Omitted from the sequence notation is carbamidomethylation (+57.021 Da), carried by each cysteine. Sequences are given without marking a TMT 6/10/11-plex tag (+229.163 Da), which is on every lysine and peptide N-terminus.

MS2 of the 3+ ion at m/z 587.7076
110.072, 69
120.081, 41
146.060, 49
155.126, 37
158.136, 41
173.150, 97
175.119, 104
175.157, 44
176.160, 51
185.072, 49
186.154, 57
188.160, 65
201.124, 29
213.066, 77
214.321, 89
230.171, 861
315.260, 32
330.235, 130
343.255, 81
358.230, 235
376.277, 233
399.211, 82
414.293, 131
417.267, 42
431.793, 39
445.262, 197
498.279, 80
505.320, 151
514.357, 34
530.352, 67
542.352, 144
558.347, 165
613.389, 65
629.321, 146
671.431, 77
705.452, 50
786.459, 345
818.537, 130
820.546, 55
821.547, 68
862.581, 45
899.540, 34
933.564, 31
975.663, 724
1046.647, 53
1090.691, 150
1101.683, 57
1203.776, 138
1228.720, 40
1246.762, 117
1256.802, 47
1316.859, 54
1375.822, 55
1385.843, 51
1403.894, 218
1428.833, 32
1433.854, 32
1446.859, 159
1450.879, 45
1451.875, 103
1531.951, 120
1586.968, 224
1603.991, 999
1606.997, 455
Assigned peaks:
230.171,intact tag
975.663,y4
786.459,b5
358.230,b1
376.277,y1
1403.894,y8
445.262,b2
558.347,b3
505.320,y2
1090.691,y5
1203.776,y6
330.235,a1
671.431,b4
530.352,a3
1316.859,y7
1385.843,b8
1256.802,b7
862.581,y3
417.267,a2
431.793,y3 2+
899.540,b6
Peptide call: QSIIDLKEK
Probability correct: 99%
PTMs: only the fixed ones; Matched intensity: 47%; Backbone bonds with an ion: 8 of 8; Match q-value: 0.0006; Protein match: DNA repair protein RAD50 (RAD50, Q92878); Organism: Homo sapiens; Residues whose order the peaks leave open: none

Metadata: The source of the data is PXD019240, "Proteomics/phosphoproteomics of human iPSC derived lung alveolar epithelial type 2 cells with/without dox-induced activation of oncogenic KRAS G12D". Organism of origin: Homo sapiens. Sample conditions: strain: iPSC line with NKX2-1 GFP and SFTPC tdTomato reporters; material: iPSC-derived alveolar epithelial type 2 cells; genotype: doxycycline-inducible KRAS G12D in AAVS1; extract: whole proteome; tmt mix: doxycycline vs vehicle. Digestion: trypsin. The instrument in this experiment was Q Exactive HF-X. These are deconvoluted peaks, so an ion of higher charge, the precursor included, can appear at its 1+ m/z.